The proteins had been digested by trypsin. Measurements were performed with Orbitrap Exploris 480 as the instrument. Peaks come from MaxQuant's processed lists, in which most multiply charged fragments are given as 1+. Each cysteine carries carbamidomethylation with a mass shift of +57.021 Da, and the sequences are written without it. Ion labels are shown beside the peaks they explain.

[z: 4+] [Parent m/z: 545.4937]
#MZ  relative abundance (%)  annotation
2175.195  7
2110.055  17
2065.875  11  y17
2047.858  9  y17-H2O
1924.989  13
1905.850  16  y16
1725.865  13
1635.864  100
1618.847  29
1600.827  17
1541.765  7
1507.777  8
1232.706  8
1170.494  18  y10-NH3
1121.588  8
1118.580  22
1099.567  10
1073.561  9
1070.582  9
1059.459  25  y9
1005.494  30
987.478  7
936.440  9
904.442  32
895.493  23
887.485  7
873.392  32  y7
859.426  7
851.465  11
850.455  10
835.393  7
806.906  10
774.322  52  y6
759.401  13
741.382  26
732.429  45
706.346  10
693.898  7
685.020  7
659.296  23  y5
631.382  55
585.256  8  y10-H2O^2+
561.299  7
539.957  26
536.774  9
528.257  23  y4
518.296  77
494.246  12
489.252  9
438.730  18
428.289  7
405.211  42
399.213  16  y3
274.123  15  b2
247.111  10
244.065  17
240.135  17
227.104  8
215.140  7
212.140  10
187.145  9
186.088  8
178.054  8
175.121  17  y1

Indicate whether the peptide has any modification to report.
No, there is none to report.

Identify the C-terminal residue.
R, arginine.

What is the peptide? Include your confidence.
- LCFKENAEQGEVDMESHR [confident]

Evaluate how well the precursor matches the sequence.
A theoretical m/z of 545.4940 puts the error at -0.6 ppm.

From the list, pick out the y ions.
y1, y3, y4, y5, y6, y7, y9, y16 and y17.

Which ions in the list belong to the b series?
b2.